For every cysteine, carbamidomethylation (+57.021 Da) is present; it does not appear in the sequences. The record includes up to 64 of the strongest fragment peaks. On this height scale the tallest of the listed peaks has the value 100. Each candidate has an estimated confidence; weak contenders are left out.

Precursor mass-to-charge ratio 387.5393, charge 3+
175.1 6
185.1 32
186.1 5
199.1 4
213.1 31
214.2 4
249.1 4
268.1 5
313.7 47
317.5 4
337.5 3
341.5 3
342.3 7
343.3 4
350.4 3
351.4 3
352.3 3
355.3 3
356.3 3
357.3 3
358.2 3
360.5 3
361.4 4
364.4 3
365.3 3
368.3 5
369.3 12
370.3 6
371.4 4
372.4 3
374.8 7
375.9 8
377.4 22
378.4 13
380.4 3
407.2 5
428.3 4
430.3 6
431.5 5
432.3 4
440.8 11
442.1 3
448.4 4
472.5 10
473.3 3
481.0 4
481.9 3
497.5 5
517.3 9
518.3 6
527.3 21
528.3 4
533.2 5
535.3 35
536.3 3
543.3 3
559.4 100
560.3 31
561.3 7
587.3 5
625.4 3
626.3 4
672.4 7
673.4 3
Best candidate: VVDNVVQTMR
Estimated probability: 99%
Chemical formula: C48H85N15O16S | Error: -5.1 ppm | Cleavages seen: 5 of 9 | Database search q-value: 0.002
Fragment annotation: 175.1: y1, 407.2: y3, 535.3: y4, 199.1: b2, 527.3: b5, 626.3: b6, 313.7: b6^2, 517.3: y4-H2O, 528.3: b5+i, 536.3: y4+i

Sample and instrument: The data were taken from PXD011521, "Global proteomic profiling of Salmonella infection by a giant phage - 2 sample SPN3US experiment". Enzymatic digestion was performed using trypsin. Instrument: LTQ Orbitrap Velos. Fragment masses are of low resolution, good to about 0.5 m/z.